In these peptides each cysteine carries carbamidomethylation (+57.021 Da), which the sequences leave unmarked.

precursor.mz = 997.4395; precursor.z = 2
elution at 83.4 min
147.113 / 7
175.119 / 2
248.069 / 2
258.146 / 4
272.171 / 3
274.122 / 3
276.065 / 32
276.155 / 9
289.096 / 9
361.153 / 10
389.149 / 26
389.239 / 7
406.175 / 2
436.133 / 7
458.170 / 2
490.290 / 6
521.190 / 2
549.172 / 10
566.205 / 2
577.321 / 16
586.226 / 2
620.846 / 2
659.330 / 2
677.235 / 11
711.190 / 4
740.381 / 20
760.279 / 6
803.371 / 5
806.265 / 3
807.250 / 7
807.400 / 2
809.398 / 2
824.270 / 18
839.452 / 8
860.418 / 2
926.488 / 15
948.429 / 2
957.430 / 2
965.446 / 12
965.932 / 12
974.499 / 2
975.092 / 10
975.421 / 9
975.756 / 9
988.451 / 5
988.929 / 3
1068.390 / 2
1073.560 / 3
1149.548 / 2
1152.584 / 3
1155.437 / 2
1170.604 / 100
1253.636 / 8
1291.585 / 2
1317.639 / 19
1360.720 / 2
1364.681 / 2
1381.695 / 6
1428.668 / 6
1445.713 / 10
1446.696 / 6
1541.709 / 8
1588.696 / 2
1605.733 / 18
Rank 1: CDICQM[Oxidation]PFSVYSTLEK (confident)
Modifications: oxidation on M6
Precursor error: +0.7 ppm
Protein match: B-cell lymphoma/leukemia 11B (BCL11B, Q9C0K0)
Residues: 856-871
Order not shown by the fragments: C1-D2
Ions assigned: 147.113 = y1; 248.069 = a2; 258.146 = y2-H2O; 274.122 = IC internal; 276.065 = b2; 276.155 = y2; 289.096 = CQ internal; 361.153 = a3; 389.149 = b3; 389.239 = y3; 436.133 = CQM[Oxidation] internal; 490.290 = y4; 549.172 = b4; 577.321 = y5; 659.330 = y11++; 677.235 = b5; 740.381 = y6; 760.279 = b6-CH4SO; 803.371 = y13++; 806.265 = b6-H2O; 807.250 = b6-NH3; 824.270 = b6; 839.452 = y7; 926.488 = y8; 965.446 = prec-CH4SO++; 988.451 = prec-H2O++; 988.929 = prec-NH3++; 1068.390 = b8; 1073.560 = y9; 1152.584 = y10-H2O; 1155.437 = b9; 1170.604 = y10; 1253.636 = y11-CH4SO; 1317.639 = y11; 1381.695 = y12-CH4SO; 1428.668 = y12-NH3; 1445.713 = y12; 1588.696 = y13-NH3; 1605.733 = y13

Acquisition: The biological source of the sample is Homo sapiens. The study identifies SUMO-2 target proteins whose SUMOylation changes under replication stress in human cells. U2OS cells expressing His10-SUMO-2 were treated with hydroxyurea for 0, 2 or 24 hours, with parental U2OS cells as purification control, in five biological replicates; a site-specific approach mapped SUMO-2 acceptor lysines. Experimental condition: strain: U2OS; treatment: hydroxyurea; time: 2 h; extract: His10-SUMO-2 conjugate purification (denaturing). Digestion protease: trypsin. Fragmentation was done with HCD.